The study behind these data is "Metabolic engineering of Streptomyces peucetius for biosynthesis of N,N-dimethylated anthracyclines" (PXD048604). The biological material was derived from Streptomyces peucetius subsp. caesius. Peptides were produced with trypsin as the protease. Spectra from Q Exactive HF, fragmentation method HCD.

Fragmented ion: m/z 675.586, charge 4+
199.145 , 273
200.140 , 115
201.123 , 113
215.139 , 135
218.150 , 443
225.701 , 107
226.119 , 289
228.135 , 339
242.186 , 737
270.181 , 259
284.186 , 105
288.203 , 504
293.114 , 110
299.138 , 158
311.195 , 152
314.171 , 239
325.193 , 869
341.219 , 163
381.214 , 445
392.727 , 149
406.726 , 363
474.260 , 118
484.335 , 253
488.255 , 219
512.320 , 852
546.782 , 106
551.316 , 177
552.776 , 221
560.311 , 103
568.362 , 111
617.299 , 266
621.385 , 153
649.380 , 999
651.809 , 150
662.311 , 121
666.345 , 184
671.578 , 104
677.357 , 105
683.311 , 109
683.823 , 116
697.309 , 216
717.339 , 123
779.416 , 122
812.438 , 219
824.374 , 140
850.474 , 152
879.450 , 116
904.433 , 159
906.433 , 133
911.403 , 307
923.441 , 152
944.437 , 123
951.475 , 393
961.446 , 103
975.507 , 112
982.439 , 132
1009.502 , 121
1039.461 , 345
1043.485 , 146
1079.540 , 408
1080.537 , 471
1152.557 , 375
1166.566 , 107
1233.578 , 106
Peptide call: RLLEHYYEEC[+57.0215]LNKGDLDAVYAK (confidence 99%)
PTMs: carbamidomethylation on C10
Formula: C120H183N31O38S
Order taken from the database: R1-E4, L11-K13, G14-D15, A18-V19, A21-K22
Fragment assignments: 200.140 (y2-H2O) | 201.123 (y2-NH3) | 218.150 (y2) | 228.135 (int. LN) | 293.114 (int. YE) | 325.193 (b5++) | 381.214 (y3) | 406.726 (b6++) | 488.255 (b7++) | 512.320 (b4) | 551.316 (y5) | 552.776 (b8++) | 617.299 (b9++) | 621.385 (a5) | 649.380 (b5) | 666.345 (y6) | 697.309 (b10++) | 779.416 (y7) | 812.438 (b6) | 944.437 (y16++) | 951.475 (y9) | 975.507 (b7) | 1233.578 (b9)